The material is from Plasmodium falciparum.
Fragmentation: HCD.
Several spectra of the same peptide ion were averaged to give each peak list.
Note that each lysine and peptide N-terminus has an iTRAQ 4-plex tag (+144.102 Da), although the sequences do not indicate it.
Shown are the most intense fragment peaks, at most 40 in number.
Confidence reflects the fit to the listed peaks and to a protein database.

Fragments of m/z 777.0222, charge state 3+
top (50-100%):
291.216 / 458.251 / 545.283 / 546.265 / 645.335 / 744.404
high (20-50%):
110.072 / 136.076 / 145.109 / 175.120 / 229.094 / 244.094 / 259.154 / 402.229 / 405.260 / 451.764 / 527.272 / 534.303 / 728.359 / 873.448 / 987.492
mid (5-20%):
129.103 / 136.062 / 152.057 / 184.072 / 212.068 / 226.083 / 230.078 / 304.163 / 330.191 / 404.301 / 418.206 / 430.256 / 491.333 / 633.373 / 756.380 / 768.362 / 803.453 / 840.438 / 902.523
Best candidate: NAQSPNNDNDQNEVVGANER (confidence 99%)
Modified residues: only the fixed ones; Backbone bonds with an ion: 13 of 19
Marked peaks: 145.109 -> tag ion; 175.120 -> y1; 229.094 -> int. NN; 230.078 -> int. ND; 244.094 -> int. DQ; 259.154 -> b1; 304.163 -> y2; 330.191 -> b2; 418.206 -> y3; 430.256 -> a3; 458.251 -> b3; 527.272 -> b4-H2O; 545.283 -> b4; 546.265 -> y5; 645.335 -> y6; 744.404 -> y7; 756.380 -> b6; 873.448 -> y8; 987.492 -> y9